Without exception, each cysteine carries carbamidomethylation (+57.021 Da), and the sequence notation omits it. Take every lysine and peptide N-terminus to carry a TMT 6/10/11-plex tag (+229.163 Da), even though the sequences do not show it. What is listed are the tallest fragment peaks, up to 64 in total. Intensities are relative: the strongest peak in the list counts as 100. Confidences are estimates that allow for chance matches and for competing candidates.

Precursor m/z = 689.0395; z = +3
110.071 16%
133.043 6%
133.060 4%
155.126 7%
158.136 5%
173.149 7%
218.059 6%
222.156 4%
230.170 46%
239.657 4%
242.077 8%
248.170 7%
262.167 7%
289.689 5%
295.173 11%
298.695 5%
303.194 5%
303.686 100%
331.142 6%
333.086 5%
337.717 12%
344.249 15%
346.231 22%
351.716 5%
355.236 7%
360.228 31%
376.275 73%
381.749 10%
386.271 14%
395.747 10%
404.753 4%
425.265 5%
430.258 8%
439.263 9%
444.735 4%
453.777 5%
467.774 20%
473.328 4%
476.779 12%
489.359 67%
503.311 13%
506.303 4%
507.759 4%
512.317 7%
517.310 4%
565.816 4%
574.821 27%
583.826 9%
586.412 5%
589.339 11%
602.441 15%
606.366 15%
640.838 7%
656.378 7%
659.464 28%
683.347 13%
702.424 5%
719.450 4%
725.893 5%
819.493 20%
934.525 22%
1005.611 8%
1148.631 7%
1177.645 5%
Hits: {"RHT[Phospho]IASGVDCGLLK": "99%"}
Modified residues: phosphorylation on T3 | Molecular formula: C80[13C]8H152N23[15N]2O27PS | Calculated monoisotopic mass: 2064.0957 Da | Precursor error: +0.5 ppm | Bonds covered: 9 of 13 | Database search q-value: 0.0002 | Protein's organism: Homo sapiens | Measured neutral mass: 2064.097 Da | Stretches of unproven order: T3-A5, S6-V8
Ion assignments: H immonium 110.071 | C(cam) immonium 133.043 | int CG 218.059 | tag ion 230.170 | b2²⁺ 262.167 | b3-H3PO4²⁺ 303.686 | int CGL 331.142 | int DCG 333.086 | b4-H3PO4²⁺ 360.228 | y1 376.275 | b1 386.271 | b5-H3PO4²⁺ 395.747 | b6-H3PO4²⁺ 439.263 | b5²⁺ 444.735 | y2 489.359 | b2-NH3 506.303 | b7-H2O²⁺ 507.759 | b8-H3PO4²⁺ 517.310 | b9-H3PO4²⁺ 574.821 | y3 602.441 | b3-H3PO4 606.366 | p-H3PO4³⁺ 656.378 | y4 659.464 | b11-H3PO4²⁺ 683.347 | b4-H3PO4 719.450 | y5 819.493 | y6 934.525 | b9-H3PO4 1148.631 | y9 1177.645

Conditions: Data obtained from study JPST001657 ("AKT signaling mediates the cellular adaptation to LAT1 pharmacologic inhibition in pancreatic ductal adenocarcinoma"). The sample material stems from Homo sapiens. The peptides result from digestion with trypsin. Analysis was carried out on Q Exactive.